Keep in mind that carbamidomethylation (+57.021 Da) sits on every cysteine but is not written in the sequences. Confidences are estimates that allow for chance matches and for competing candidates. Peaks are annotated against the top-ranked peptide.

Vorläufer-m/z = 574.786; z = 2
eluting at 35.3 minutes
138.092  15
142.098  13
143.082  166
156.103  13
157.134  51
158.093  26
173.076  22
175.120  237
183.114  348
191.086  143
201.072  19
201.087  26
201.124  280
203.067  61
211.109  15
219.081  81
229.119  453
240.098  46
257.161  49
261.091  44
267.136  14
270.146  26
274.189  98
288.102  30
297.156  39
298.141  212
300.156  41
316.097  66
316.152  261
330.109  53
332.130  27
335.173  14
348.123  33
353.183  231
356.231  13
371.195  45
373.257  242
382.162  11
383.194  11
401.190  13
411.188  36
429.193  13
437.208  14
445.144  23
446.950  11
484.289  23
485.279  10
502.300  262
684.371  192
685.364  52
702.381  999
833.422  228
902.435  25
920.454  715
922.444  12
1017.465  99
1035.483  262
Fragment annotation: y1-17 = 158.093 | y1 = 175.120 | int. SM-28 = 191.086 | int. SM-18 = 201.072 | int. EA = 201.087 | a2 = 201.124 | int. DS = 203.067 | b2-18 = 211.109 | int. SM = 219.081 | b2 = 229.119 | y2-17 = 257.161 | int. ME = 261.091 | y2 = 274.189 | b3-18 = 298.141 | int. AEV = 300.156 | b3 = 316.152 | int. MEA = 332.130 | int. SME = 348.123 | y3-17 = 356.231 | y3 = 373.257 | y4-18 = 484.289 | y4 = 502.300 | y6-18 = 684.371 | y6 = 702.381 | y7 = 833.422 | y8-18 = 902.435 | y8 = 920.454 | y9-18 = 1017.465 | y9 = 1035.483
Call: LDSMEAEVVR - 99%
Chemical formula: C47H81N13O18S; Calculated monoisotopic mass: 1147.5543 Da; Intensity explained: 79%; Bonds covered: 8 of 9; Precursor neutral mass: 1147.557 Da

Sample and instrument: The sample material stems from Homo sapiens. Proteolysis: trypsin. Method used for fragmentation: HCD.